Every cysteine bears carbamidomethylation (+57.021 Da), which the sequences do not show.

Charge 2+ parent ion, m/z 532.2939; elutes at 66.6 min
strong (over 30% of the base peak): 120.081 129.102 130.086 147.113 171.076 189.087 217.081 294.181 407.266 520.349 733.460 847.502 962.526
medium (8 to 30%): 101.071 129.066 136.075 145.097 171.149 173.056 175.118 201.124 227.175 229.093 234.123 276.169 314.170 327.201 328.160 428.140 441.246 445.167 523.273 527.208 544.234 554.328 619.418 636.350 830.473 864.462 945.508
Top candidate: TDNNVLLFK (0.99)
Mods: none; Elemental formula: C48H78N12O15; Monoisotopic mass: 1062.5710 Da; Precursor error: +2.1 ppm; Intensity explained: 77%; Bonds covered: 8 of 8; Observed mass: 1062.573 Da; Order not shown by the fragments: none
Assigned peaks: imm(F) 120.08 | y1-H2O 129.10 | y1-NH3 130.09 | y1 147.11 | a2 189.09 | b2 217.08 | internal-LL 227.18 | internal-NN 229.09 | y2-H2O 276.17 | y2 294.18 | internal-NVL 327.20 | internal-NNV 328.16 | y3 407.27 | b4-NH3 428.14 | internal-NNVL 441.25 | b4 445.17 | y4 520.35 | b5-NH3 527.21 | b5 544.23 | y5 619.42 | y6 733.46 | y7-NH3 830.47 | y7 847.50 | y8-NH3 945.51 | y8 962.53

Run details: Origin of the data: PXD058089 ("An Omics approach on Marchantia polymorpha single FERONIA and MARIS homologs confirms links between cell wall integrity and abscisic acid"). Organism of origin: Marchantia polymorpha. The sample: run type: fraction series; material: thallus with rhizoids; pooled conditions: Tak-1, Tak-2, Mpfer-1, Mpmri-1; extract: strong cation exchange fractionation; fraction: SCX fraction 5. Protease: trypsin. For these measurements the instrument was Q Exactive Plus and fragmentation was done by HCD.